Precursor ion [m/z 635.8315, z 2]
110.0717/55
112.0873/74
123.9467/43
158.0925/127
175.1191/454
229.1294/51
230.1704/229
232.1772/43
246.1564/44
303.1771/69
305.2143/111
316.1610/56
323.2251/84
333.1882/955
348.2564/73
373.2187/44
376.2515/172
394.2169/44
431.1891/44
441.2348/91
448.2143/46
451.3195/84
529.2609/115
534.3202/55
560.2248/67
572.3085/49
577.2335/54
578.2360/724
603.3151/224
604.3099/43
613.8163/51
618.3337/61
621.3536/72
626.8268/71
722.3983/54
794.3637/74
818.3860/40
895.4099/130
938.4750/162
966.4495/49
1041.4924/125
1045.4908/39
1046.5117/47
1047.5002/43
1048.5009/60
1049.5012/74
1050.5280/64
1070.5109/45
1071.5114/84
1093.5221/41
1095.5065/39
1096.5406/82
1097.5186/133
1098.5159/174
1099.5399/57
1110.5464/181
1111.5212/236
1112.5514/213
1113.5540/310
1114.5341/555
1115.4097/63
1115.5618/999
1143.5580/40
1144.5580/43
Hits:
#1 (+304.21)-ATGSTTDSAR | 99%
Formula: C44[13C]7H88N14[15N]2O21 | Precursor mass error: -0.1 ppm | Bonds covered: 9 of 9 | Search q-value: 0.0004 | Precursor neutral mass: 1269.648 Da
Peak labels:
112.0873  imm. R-NH3
158.0925  y1-NH3
175.1191  y1
229.1294  y2-NH3
246.1564  y2
305.2143  tag ion
316.1610  y3-NH3
333.1882  y3
348.2564  a1
376.2515  b1
431.1891  y4-NH3
448.2143  y4
534.3202  b3
621.3536  b4
626.8268  precursor-H2O++
722.3983  b5
794.3637  y8
895.4099  y9
938.4750  b7
1096.5406  b9

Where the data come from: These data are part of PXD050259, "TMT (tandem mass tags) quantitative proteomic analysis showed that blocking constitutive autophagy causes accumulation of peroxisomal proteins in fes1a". Sampled organism(s): Arabidopsis thaliana. Recorded for this sample: material: seedlings; medium: MS solid medium. Proteins were cut into peptides with trypsin. The peptide ions were fragmented by HCD; the mass spectrometer was Q Exactive HF.